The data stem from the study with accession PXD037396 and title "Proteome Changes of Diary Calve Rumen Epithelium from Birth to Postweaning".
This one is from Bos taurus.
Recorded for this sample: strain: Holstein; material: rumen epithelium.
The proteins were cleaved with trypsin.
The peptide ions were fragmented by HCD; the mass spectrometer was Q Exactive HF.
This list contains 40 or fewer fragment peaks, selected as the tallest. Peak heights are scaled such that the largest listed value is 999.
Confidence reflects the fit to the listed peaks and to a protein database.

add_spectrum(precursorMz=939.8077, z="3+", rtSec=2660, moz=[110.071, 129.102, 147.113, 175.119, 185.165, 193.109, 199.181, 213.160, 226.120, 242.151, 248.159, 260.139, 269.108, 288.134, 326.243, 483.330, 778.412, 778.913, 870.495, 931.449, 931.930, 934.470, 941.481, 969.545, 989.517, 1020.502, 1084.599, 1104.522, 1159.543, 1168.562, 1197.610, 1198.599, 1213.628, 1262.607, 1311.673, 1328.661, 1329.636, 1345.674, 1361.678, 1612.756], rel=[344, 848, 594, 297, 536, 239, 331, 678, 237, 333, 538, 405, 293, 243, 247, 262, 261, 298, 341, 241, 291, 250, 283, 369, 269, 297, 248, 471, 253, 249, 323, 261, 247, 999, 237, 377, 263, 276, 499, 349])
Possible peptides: {"KLQIQC(cam)VVEDDKVGTDQLEEEITK": "90%"}
Elemental formula: C119H201N31O45S; Monoisotopic mass: 2816.4114 Da; Backbone bonds with an ion: 11 of 23
Fragment matches:
- 147.113: y1
- 248.159: y2
- 989.517: y8
- 1104.522: y9
- 1262.607: y11
- 1361.678: y12
- 483.330: b4
- 870.495: b7
- 969.545: b8
- 1213.628: b10
- 1328.661: b11
- 778.412: b13^2
- 129.102: y1-H2O
- 1159.543: y20-NH3^2
- 778.913: b13^2 M+1